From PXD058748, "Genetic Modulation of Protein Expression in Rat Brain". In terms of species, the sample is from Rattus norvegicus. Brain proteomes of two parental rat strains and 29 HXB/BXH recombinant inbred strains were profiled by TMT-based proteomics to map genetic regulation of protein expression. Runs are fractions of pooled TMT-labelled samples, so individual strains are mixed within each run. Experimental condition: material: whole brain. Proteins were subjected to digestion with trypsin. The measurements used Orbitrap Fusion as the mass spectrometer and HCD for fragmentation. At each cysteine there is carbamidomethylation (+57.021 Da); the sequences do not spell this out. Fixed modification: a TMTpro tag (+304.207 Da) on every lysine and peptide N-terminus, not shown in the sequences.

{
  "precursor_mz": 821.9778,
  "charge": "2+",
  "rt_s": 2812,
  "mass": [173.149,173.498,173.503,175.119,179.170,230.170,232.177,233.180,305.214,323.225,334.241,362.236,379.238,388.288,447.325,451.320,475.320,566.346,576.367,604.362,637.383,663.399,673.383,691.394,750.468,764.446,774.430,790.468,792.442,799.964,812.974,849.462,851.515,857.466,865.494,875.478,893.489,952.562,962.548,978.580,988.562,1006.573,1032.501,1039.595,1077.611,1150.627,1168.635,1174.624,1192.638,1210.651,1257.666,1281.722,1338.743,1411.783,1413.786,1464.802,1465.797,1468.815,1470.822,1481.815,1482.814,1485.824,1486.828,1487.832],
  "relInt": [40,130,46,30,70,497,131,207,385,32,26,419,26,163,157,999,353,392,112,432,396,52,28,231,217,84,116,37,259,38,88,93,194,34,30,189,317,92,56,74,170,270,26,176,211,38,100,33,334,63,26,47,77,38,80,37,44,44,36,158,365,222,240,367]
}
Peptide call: GLESTTLADK [0.99]
Mods: only the fixed ones
Chemical formula: C59[13C]14H125N13[15N]4O24
Backbone bonds with an ion: 9 of 9
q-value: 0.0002
Organism: Rattus norvegicus
Observed mass: 1641.941 Da
Ion assignments:
whole tag 305.214
a1 334.241
b1 362.236
a2 447.325
y1 451.320
b2 475.320
y2 566.346
a3 576.367
b3 604.362
y3 637.383
a4 663.399
b4-H2O 673.383
b4 691.394
y4 750.468
a5 764.446
b5-H2O 774.430
b5 792.442
p-H2O^2+ 812.974
y5 851.515
a6 865.494
b6-H2O 875.478
b6 893.489
y6 952.562
a7 978.580
b7-H2O 988.562
b7 1006.573
y7 1039.595
b8 1077.611
y8-H2O 1150.627
y8 1168.635
b9-H2O 1174.624
b9 1192.638
y9 1281.722